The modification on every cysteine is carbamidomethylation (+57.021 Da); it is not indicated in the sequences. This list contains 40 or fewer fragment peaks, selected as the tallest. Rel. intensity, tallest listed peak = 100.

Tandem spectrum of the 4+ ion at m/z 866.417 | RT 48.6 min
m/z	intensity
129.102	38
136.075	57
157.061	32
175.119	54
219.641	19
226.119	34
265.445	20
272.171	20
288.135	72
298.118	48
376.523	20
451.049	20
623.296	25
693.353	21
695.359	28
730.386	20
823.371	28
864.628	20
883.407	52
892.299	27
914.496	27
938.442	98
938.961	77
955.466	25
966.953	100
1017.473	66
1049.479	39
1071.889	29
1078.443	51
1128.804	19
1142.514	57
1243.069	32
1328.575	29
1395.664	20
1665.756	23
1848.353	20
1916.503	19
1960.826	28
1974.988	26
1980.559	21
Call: EWPQTHQASISYTGPTERPPNEPEETPVQR picked at isotope +1
Est. probability: 25%
Could also be: EWPQTHQASISYTGPTERPPNEPEETPVQ[Deamidated]R (25%); EWPQTHQASISYTGPTERPPN[Deamidated]EPEETPVQR (10%)
Precursor neutral mass: 3461.639 Da (M+1 peak)
Fragment annotation for the first candidate: 938.442 is y(8)-NH3, 288.135 is a(2), 136.075 is imm Y, 175.119 is y(1), 298.118 is b(2)-H2O, 955.466 is y(8), 1665.756 is b(15)-H2O

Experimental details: Species of origin: Homo sapiens. Digestion: trypsin. MS2 fragmentation method: HCD.